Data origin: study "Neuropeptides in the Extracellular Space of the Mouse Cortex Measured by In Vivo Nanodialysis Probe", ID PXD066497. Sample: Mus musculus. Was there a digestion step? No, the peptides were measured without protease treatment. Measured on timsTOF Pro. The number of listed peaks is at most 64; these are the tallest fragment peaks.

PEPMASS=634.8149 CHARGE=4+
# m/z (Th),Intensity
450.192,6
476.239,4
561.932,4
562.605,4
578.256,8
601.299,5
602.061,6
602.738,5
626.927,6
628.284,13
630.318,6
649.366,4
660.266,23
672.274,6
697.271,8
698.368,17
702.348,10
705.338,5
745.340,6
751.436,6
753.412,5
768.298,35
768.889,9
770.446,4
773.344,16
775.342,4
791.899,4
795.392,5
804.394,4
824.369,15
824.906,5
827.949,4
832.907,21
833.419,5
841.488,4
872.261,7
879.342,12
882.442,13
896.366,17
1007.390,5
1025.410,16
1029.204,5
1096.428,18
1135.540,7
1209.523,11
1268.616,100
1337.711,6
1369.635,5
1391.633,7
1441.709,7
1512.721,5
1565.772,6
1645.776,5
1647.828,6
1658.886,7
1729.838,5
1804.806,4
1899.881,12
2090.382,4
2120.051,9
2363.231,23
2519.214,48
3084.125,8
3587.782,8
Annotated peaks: 630.318 p-H2O++++, 660.266 b5+, 697.271 y5+, 768.298 y6+, 768.889 y13++, 773.344 b6+, 832.907 y14++, 879.342 y7-NH3+, 882.442 y15++, 896.366 y7+, 1007.390 y8-H2O+, 1025.410 y8+, 1096.428 y9+, 1209.523 y10+, 1268.616 p++, 1391.633 y12-NH3+, 2120.051 y18+
Proposed peptide: [Acetyl]-MDKNELVQKAKLAEQAERYDD (confidence 0.99)
PTMs: acetylation on the N-terminus
Molecular formula: C107H174N30O39S
Error: +1.2 ppm
Matched intensity: 48%
Bonds covered: 11 of 20
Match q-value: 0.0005
Residues the ladder does not order: M1-K3, N4-E5, K9-K11, E17-D21